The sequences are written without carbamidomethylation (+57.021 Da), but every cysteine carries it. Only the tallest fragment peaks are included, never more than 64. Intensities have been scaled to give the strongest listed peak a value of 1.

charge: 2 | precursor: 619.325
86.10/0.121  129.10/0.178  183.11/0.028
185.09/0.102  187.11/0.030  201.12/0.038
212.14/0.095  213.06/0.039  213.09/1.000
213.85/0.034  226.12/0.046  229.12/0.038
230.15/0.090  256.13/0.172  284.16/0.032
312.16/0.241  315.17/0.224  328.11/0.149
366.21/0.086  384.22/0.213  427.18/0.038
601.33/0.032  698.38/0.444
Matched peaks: {"y3+ +PQA": 315.17, "y6+ +GTK": 601.33, "y7+ +P": 698.38, "b2+ +ID": 229.12, "a2+": 201.12, "internal PGT": 256.13, "internal PDV": 312.16, "internal DPD": 328.11, "internal PGTK": 384.22, "immonium L/I": 86.10}
Leading candidate: IDPDVPGTKPQA (prob. 90%)
PTMs: none
Molecular formula: C54H88N14O19
Bond coverage: 4 of 11

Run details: Material from Microbacterium sp. LEw-1055 was analysed. The sample: strain: Viu22. Proteins were digested with trypsin. The experiment used Q Exactive HF as its mass spectrometer.